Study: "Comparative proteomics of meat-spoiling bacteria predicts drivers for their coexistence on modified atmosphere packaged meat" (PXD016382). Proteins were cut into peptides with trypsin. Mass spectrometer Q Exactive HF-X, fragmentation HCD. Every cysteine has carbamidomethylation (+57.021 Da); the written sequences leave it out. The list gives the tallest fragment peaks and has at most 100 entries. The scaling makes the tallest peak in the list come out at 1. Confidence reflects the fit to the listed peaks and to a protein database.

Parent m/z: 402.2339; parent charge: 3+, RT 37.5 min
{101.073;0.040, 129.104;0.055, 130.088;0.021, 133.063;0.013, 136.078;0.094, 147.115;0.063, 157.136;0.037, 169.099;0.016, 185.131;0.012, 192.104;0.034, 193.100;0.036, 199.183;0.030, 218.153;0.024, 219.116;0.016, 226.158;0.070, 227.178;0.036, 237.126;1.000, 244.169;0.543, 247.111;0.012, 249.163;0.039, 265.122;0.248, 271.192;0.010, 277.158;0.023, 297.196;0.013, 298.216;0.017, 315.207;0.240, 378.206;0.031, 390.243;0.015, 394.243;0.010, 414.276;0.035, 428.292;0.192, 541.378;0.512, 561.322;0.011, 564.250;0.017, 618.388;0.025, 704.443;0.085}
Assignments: 147.115 y1, 218.153 y2, 414.276 y4, 130.088 y1-17, 564.250 b5-17, 101.073 a1
Candidate: QDLHSPLPVAK - very likely
Elemental formula: C54H89N15O16 | Error: +15.5 ppm | Explained intensity: 5% | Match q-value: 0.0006 | Species: Carnobacterium maltaromaticum